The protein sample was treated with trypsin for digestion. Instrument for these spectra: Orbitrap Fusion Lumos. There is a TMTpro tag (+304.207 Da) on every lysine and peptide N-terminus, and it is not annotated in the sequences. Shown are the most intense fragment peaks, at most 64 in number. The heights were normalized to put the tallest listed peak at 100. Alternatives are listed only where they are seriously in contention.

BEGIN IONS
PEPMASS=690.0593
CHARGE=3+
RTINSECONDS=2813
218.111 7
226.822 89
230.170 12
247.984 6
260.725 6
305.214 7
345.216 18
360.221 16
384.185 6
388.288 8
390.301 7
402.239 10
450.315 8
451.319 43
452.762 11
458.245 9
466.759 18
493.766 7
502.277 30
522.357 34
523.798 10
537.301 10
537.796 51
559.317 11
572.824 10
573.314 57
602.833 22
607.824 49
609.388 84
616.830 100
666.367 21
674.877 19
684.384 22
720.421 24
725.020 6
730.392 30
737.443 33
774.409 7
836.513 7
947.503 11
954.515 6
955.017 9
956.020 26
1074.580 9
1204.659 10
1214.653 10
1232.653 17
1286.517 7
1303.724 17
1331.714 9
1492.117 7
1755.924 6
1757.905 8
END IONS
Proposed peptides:
  RLN[+0.9840]NEAAASVQSAK (prob. 90%)
  RLNN[+0.9840]EAAASVQSAK (prob. 5%)
Positional isomers that this scan does not fully resolve.
Modified residues: deamidation on N3 | Precursor error: -0.4 ppm | Intensity explained: 69% | From protein: Uncharacterized protein (Bd3702, Q6MH56) | Organism: Bdellovibrio bacteriovorus | Precursor neutral mass: 2067.156 Da
Peaks accounted for (best match):
cleaved tag	305.214
b3 2+	345.216
y4-H2O 2+	360.221
b4 2+	402.239
y1	451.319
b5-NH3 2+	458.245
b5 2+	466.759
b6-NH3 2+	493.766
b6 2+	502.277
y2	522.357
b7 2+	537.796
b8 2+	573.314
b9-H2O 2+	607.824
y3	609.388
b9 2+	616.830
b10 2+	666.367
p-NH3 3+	684.384
y4-NH3	720.421
b11 2+	730.392
y4	737.443
y5	836.513
b7	1074.580
a9	1204.659
b9-H2O	1214.653
b9	1232.653
a10	1303.724
b10	1331.714